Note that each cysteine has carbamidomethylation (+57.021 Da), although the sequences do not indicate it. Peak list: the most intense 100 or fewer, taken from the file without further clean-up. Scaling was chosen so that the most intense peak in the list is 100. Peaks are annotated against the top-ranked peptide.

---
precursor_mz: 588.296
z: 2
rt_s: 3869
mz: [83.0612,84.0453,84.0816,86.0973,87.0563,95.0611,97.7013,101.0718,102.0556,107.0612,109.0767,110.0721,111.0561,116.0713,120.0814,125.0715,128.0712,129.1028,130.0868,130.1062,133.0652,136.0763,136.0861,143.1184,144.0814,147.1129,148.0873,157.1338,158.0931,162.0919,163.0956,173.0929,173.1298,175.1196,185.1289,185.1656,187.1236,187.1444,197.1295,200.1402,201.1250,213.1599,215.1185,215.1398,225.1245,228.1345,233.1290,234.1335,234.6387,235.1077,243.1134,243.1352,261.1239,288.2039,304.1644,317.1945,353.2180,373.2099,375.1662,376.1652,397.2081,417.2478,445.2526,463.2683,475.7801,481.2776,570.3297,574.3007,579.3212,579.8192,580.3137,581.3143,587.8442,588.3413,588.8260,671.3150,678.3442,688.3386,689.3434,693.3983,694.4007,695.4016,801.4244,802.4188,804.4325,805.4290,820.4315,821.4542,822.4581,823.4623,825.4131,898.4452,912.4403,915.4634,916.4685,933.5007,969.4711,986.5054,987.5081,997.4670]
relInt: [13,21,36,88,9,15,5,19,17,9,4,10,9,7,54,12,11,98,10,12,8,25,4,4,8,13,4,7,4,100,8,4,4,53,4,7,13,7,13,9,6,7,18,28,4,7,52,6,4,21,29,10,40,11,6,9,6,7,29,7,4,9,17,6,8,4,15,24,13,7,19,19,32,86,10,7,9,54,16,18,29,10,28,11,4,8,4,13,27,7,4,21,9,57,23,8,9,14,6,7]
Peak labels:
  175.1196 y1 +R
  317.1945 y3 +AA
  445.2526 y4 +Q
  574.3007 y5 +E
  688.3386 y6 +N
  801.4244 y7 +L
  915.4634 y8 +N
  986.5054 y9 +A
  261.1239 b2 +[Acetyl]-FA
  375.1662 b3 +N
  158.0931 y1-NH3
  671.3150 y6-NH3
  898.4452 y8-NH3
  969.4711 y9-NH3
  243.1134 b2-H2O
  162.0919 a1
  233.1290 a2
  200.1402 internal NL-CO
  228.1345 internal NL
  84.0453 imm(E-H2O)
  86.0973 imm(L/I)
  87.0563 imm(N)
  101.0718 imm(Q)
  102.0556 imm(E)
  120.0814 imm(F)
  163.0956 a1 isotope
  234.1335 a2 isotope
  689.3434 y6 isotope
  916.4685 y8 isotope
  987.5081 y9 isotope
Possible identities:
* [Acetyl]-FANLNEQAAR (prob. 80%)
Measured neutral mass: 1174.577 Da

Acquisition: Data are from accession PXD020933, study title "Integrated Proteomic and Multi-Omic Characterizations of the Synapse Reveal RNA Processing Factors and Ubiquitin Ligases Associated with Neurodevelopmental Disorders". Species listed for the study: Homo sapiens and Mus musculus. Sample conditions: material: cortex; genotype: wild type; treatment: immunoprecipitation with anti-CUL3; time: adult; extract: immunoprecipitate. Enzyme used for proteolysis: trypsin. Fragmentation by HCD; spectra measured on Q Exactive.